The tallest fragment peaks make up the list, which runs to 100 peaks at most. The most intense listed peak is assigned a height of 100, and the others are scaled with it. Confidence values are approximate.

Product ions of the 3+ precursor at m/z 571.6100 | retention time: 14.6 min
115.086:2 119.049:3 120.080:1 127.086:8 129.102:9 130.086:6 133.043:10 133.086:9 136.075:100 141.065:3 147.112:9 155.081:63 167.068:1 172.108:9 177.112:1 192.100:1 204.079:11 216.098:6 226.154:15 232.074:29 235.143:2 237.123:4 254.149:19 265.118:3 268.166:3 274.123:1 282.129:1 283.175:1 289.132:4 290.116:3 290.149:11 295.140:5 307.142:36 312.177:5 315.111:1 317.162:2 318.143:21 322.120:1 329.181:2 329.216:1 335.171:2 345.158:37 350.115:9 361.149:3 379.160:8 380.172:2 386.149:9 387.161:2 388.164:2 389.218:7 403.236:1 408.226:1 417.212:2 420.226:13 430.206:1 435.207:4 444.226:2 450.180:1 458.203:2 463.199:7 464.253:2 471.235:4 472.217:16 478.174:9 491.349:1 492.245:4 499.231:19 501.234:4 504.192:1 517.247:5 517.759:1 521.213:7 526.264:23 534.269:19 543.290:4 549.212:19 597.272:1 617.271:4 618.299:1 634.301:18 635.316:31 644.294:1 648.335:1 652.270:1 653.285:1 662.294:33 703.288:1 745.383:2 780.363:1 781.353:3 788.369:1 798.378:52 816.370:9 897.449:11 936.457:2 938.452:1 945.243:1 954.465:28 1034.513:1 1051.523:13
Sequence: C(+57.02)ALPGYPGVYTNLC(+57.02)K
Match confidence: 0.99
Mods: carbamidomethylation on C1 and carbamidomethylation on C14; Theoretical neutral mass: 1711.8062 Da; Bonds covered: 12 of 14; Protein match: Kallikrein-14 (KLK14, Q9P0G3); Residues: 241-255; Order not fixed by the main ion series: C1-A2, P4-G5
Ions assigned:
127.086	internal PG-28
129.102	y1-18
130.086	y1-17
133.043	a1
136.075	immonium Y
147.112	y1
155.081	internal PG
204.079	a2
216.098	internal TN
232.074	b2
237.123	internal YT-28
254.149	internal PGV
265.118	internal YT
268.166	internal LPG
274.123	internal LC(+57.02)
289.132	y2-18
290.116	y2-17
307.142	y2
317.162	a3
318.143	internal PGY
329.181	internal TNL
345.158	b3
361.149	internal YTN-18
379.160	internal YTN
388.164	internal NLC(+57.02)
417.212	internal YPGV
420.226	y3
471.235	a5
472.217	internal PGYPG
492.245	internal YTNL
499.231	b5
517.247	y4-17
526.264	y9^2+
534.269	y4
634.301	a6
635.316	y5
662.294	b6
780.363	y6-18
781.353	y6-17
788.369	a8
798.378	y6
816.370	b8
897.449	y7
936.457	y8-18
954.465	y8
1051.523	y9

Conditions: Source species: Homo sapiens. The protease here was trypsin. Acquired with HCD fragmentation.